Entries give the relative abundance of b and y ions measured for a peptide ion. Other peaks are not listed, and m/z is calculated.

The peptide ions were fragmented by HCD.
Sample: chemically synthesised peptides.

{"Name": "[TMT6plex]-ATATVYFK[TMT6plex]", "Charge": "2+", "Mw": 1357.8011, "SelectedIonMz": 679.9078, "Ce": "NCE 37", "peakList": [[301.2073, 67, "b1"], [376.2757, 48, "y1"], [402.2550, 52, "b2"], [473.2921, 49, "b3"], [523.3442, 56, "y2"], [574.3398, 100, "b4"], [673.4082, 78, "b5"], [686.4075, 84, "y3"], [785.4759, 38, "y4"], [836.4716, 69, "b6"], [886.5236, 29, "y5"], [957.5607, 28, "y6"], [983.5400, 16, "b7"], [1058.6084, 41, "y7"]]}

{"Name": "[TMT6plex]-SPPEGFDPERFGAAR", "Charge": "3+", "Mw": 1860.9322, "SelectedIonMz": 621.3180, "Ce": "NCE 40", "peakList": [[175.1190, 20, "y1"], [246.1561, 1, "y2"], [317.2022, 21, "b1"], [339.1957, 11, "y6^2"], [374.2146, 6, "y4"], [403.7170, 2, "y7^2"], [414.2550, 2, "b2"], [452.2434, 100, "y8^2"], [521.2831, 13, "y5"], [611.8018, 5, "y11^2"], [640.3503, 6, "b4"], [676.3231, 2, "y12^2"], [677.3842, 1, "y6"], [697.3718, 9, "b5"], [724.8495, 5, "y13^2"], [773.3804, 9, "b12^2"], [844.4402, 5, "b6"], [903.4796, 8, "y8"], [959.4672, 15, "b7"]]}

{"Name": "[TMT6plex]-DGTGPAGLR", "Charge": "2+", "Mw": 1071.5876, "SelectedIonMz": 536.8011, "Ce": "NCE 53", "peakList": [[175.1190, 81, "y1"], [257.1608, 1, "y5^2"], [288.2030, 5, "y2"], [345.1971, 26, "b1"], [402.2186, 16, "b2"], [416.2616, 3, "y4"], [503.2663, 24, "b3"], [513.3143, 5, "y5"], [560.2878, 100, "b4"], [570.3358, 8, "y6"], [657.3405, 8, "b5"], [671.3835, 2, "y7"], [728.4050, 34, "y8"], [785.3991, 8, "b7"]]}

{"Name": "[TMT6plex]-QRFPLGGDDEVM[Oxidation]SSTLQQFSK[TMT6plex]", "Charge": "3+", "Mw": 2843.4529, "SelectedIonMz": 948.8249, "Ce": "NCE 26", "peakList": [[376.2757, 44, "y1"], [463.3078, 67, "y2"], [550.8062, 67, "b8^2"], [608.3196, 100, "b9^2"], [610.3762, 78, "y3"], [672.8409, 44, "b10^2"], [722.3751, 44, "b11^2"], [738.4348, 78, "y4"], [795.8928, 33, "b12^2"], [839.4088, 22, "b13^2"], [866.4933, 78, "y5"], [882.9249, 33, "b14^2"], [933.4487, 56, "b15^2"], [979.5774, 33, "y6"], [989.9907, 56, "b16^2"], [1054.0200, 56, "b17^2"], [1080.6251, 22, "y7"], [1118.0493, 44, "b18^2"], [1167.6571, 22, "y8"], [1191.5835, 22, "b19^2"], [1235.0995, 11, "b20^2"], [1254.6891, 22, "y9"], [1344.6746, 44, "b10"]]}

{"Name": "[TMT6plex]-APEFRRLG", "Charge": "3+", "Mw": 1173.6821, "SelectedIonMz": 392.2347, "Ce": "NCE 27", "peakList": [[301.2073, 18, "b1"], [324.7007, 100, "y5^2"], [345.2245, 2, "y3"], [398.2601, 1, "b2"], [437.7483, 3, "y7^2"], [527.3027, 29, "b3"]]}

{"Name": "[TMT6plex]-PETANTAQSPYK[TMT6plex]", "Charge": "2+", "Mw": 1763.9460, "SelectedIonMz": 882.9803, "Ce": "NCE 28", "peakList": [[376.2757, 56, "y1"], [456.2656, 50, "b2"], [539.3391, 4, "y2"], [557.3132, 26, "b3"], [628.3503, 29, "b4"], [636.3918, 100, "y3"], [723.4238, 62, "y4"], [742.3933, 23, "b5"], [843.4410, 34, "b6"], [851.4824, 32, "y5"], [914.4781, 32, "b7"], [922.5195, 30, "y6"], [1023.5672, 13, "y7"], [1042.5366, 40, "b8"], [1129.5687, 44, "b9"], [1137.6101, 17, "y8"], [1208.6472, 11, "y9"], [1309.6949, 15, "y10"], [1389.6848, 10, "b11"], [1438.7375, 2, "y11"]]}

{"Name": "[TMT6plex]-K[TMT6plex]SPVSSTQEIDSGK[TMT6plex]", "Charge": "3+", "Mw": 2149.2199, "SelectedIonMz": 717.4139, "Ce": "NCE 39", "peakList": [[294.2177, 7, "b1^2"], [337.7337, 25, "b2^2"], [376.2757, 26, "y1"], [386.2601, 5, "b3^2"], [433.2972, 38, "y2"], [435.7943, 37, "b4^2"], [479.3103, 32, "b5^2"], [520.3292, 100, "y3"], [522.8263, 27, "b6^2"], [573.3502, 26, "b7^2"], [587.4281, 18, "b1"], [635.3562, 91, "y4"], [637.3795, 44, "b8^2"], [674.4601, 12, "b2"], [701.9008, 45, "b9^2"], [748.4402, 35, "y5"], [758.4427, 4, "b10^2"], [815.9562, 6, "b11^2"], [859.4723, 5, "b12^2"], [870.5813, 6, "b4"], [877.4828, 17, "y6"], [957.6133, 5, "b5"], [1005.5414, 5, "y7"], [1044.6454, 3, "b6"], [1106.5891, 2, "y8"], [1145.6930, 2, "b7"], [1280.6532, 2, "y10"], [1402.7942, 2, "b9"], [1476.7743, 1, "y12"]]}

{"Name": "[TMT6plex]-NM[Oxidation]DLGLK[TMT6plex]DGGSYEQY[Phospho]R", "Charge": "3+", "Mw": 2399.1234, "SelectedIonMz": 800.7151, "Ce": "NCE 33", "peakList": [[175.1190, 33, "y1"], [344.2131, 22, "b1"], [418.1486, 8, "y2"], [491.2485, 5, "b2"], [546.2072, 25, "y3"], [606.2755, 42, "b3"], [623.8651, 21, "b7^2"], [675.2498, 4, "y4"], [681.3786, 100, "b8^2"], [709.8893, 7, "b9^2"], [719.3596, 7, "b4"], [738.4001, 9, "b10^2"], [776.3810, 6, "b5"], [781.9161, 11, "b11^2"], [812.8821, 6, "y11^2"], [838.3131, 7, "y5"], [841.3929, 11, "y12^2"], [863.4478, 8, "b12^2"], [889.4651, 9, "b6"], [897.9349, 71, "y13^2"], [925.3452, 6, "y6"], [927.9691, 16, "b13^2"], [955.4484, 10, "y14^2"], [982.3666, 5, "y7"], [991.9983, 9, "b14^2"], [1028.9661, 2, "y15^2"], [1039.3881, 72, "y8"], [1113.5132, 10, "b15^2"], [1154.4150, 10, "y9"]]}

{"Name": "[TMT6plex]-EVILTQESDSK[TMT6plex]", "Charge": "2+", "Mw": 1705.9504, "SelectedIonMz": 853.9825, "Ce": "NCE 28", "peakList": [[359.2128, 50, "b1"], [458.2812, 50, "b2"], [463.3078, 100, "y2"], [571.3653, 75, "b3"], [665.3668, 25, "y4"], [684.4493, 50, "b4"], [1023.5156, 50, "y7"], [1136.5996, 25, "y8"], [1244.6571, 25, "b9"]]}

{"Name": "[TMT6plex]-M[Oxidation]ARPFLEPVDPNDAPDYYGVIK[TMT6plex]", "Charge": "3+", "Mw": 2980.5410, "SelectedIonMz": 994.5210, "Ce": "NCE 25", "peakList": [[376.2757, 8, "y1"], [489.3598, 8, "y2"], [545.7995, 5, "b7^2"], [588.4282, 2, "y3"], [592.3317, 12, "y8^2"], [604.3438, 1, "b3"], [627.8502, 2, "y9^2"], [643.8600, 3, "b9^2"], [645.4497, 14, "y4"], [701.3735, 100, "b10^2"], [749.8999, 1, "b11^2"], [790.9116, 12, "y12^2"], [806.9214, 3, "b12^2"], [808.5130, 9, "y5"], [848.4250, 2, "y13^2"], [864.4349, 40, "b13^2"], [899.9534, 32, "b14^2"], [946.4856, 5, "y15^2"], [948.4798, 1, "b15^2"], [961.5491, 1, "b6"], [971.5764, 11, "y6"], [1005.9933, 12, "b16^2"], [1086.6033, 2, "y7"], [1087.5249, 6, "b17^2"], [1090.5917, 5, "b7"], [1169.0566, 7, "b18^2"], [1183.6560, 26, "y8"], [1197.5673, 2, "b19^2"], [1247.1016, 4, "b20^2"], [1254.6931, 20, "y9"], [1286.7129, 3, "b9"], [1303.6436, 4, "b21^2"], [1369.7201, 2, "y10"], [1401.7397, 9, "b10"], [1580.8158, 30, "y12"], [1727.8624, 1, "b13"], [1798.8995, 2, "b14"]]}

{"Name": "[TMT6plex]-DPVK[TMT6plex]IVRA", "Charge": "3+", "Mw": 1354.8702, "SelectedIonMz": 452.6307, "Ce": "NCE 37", "peakList": [[246.1561, 2, "y2"], [345.1971, 50, "b1"], [408.2869, 2, "y5^2"], [442.2499, 5, "b2"], [449.7917, 53, "b4^2"], [457.8211, 1, "y6^2"], [458.3085, 3, "y4"], [506.3474, 100, "y7^2"], [541.3184, 2, "b3"], [555.8680, 10, "b6^2"]]}